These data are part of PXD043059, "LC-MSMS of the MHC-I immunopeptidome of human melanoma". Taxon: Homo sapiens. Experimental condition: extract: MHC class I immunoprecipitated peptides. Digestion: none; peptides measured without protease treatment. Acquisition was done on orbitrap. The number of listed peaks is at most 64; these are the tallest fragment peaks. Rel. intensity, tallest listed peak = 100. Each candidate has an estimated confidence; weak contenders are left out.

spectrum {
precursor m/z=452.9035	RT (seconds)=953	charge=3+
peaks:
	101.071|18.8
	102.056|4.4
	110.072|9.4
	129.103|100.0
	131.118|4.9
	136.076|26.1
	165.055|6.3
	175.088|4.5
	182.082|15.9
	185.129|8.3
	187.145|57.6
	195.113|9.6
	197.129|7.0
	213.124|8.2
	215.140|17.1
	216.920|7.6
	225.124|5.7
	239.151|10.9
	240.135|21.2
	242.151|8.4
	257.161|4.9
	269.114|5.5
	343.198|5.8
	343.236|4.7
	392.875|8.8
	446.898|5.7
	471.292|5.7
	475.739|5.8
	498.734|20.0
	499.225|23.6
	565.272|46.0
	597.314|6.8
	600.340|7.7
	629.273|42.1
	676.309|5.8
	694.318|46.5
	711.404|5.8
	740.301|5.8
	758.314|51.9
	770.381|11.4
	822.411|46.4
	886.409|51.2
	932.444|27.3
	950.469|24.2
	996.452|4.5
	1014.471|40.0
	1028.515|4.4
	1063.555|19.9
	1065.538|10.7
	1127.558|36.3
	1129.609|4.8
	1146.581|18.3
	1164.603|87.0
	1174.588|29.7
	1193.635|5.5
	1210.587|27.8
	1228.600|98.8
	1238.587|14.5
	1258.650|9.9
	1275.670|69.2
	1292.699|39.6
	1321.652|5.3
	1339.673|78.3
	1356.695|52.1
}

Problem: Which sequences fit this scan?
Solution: KTIQKEGRM(ox)SY (near certain, 99%)

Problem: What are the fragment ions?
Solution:
101.071 → Imm-Q
102.056 → Imm-E
136.076 → Imm-Y
182.082 → y1
213.124 → b2-NH3
269.114 → y2
343.198 → internal TIQ
343.236 → b3
446.898 → parent-H2O³⁺
471.292 → b4
498.734 → y8-H2O²⁺
499.225 → y8-NH3²⁺
565.272 → y5-CH4SO
629.273 → y5
694.318 → y6-CH4SO
711.404 → b6-NH3
740.301 → y6-H2O
758.314 → y6
822.411 → y7-CH4SO
886.409 → y7
950.469 → y8-CH4SO
996.452 → y8-H2O
1014.471 → y8
1063.555 → y9-CH4SO
1127.558 → y9
1164.603 → y10-CH4SO
1210.587 → y10-H2O
1228.600 → y10
1356.695 → parent

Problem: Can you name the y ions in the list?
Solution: y1, y2, y5, y6, y7, y8, y9 and y10.

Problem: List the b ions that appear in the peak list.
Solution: b3 and b4.

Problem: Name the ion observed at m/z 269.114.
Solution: Peak at m/z 269.114, assigned y2: the last 2 residues (SY), charge 1+.